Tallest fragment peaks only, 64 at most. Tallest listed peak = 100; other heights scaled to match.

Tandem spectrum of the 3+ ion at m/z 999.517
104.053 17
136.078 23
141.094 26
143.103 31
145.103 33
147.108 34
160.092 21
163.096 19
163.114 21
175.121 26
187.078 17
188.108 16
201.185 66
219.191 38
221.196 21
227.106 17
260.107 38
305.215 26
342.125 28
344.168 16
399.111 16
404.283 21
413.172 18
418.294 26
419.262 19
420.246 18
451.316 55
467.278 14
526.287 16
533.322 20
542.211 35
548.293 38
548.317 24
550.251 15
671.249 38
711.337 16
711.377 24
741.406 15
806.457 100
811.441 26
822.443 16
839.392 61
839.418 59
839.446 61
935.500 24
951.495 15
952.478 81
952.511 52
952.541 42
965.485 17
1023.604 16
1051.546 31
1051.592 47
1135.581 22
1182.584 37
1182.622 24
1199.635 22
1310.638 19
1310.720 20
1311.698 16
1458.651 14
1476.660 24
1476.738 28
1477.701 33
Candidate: (itraq8)-NEYQIVMQPIPEDAEEPEEK(itraq8)
Assignment confidence: high, 99%
PTMs: an iTRAQ 8-plex tag on the N-terminus and an iTRAQ 8-plex tag on K20; Molecular formula: C117[13C]14H206N30[15N]2O45S; Monoisotopic mass: 2995.4946 Da; Matched intensity: 31%; Cleavages seen: 10 of 19; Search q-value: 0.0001; Measured neutral mass: 2995.529 Da; Order taken from the database: Y3-Q4, Q8-D13, A14-E15, P17-E19
Fragment ions:
M immonium: 104.053
Y immonium: 136.078
tag ion: 305.215
b1: 419.262
y1: 451.316
int PEDAE: 542.211
b2: 548.293
int PEDAEE: 671.249
y4: 806.457
b4: 839.418
y5: 935.500
b5: 952.511
b6: 1051.592
y7: 1135.581
b7: 1182.622

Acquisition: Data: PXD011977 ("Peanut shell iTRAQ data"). Species sampled: Arachis hypogaea. Enzyme used for proteolysis: trypsin. Source instrument: TripleTOF 5600.